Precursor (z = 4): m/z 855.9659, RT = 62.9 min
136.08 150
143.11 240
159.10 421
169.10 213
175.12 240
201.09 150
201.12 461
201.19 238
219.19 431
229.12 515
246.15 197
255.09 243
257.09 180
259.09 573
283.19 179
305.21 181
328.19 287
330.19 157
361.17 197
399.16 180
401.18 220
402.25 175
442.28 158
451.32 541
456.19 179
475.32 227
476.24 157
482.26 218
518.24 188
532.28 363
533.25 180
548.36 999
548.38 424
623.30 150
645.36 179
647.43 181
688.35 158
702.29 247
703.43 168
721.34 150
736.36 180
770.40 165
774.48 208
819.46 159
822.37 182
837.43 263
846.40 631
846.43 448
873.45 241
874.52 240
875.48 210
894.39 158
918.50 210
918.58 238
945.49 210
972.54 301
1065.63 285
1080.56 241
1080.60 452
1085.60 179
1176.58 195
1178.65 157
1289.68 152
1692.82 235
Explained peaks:
imm. Y: 136.08
y1: 175.12
tag ion: 305.21
b2: 475.32
y7: 846.40
b6: 873.45
y8: 945.49
b7: 972.54
b8: 1085.60
Proposed sequence: [iTRAQ8plex]-GIPADDVIVDFGEQIMSVTIAVPGQEPYR
Match probability: 90%
Theoretical neutral mass: 3419.7590 Da
Precursor error: +22.1 ppm
Explained intensity: 14%
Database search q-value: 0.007
Order not fixed by the main ion series: G1-I2, P3-D6, V9-A21, P23-Y28

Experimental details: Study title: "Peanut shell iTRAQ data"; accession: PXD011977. This one is from Arachis hypogaea. Sample details: run type: fraction series; material: shell; extract: high-pH reversed-phase peptide fraction; itraq channels: mixed treatment conditions. Cleavage enzyme: trypsin. Acquired on TripleTOF 5600.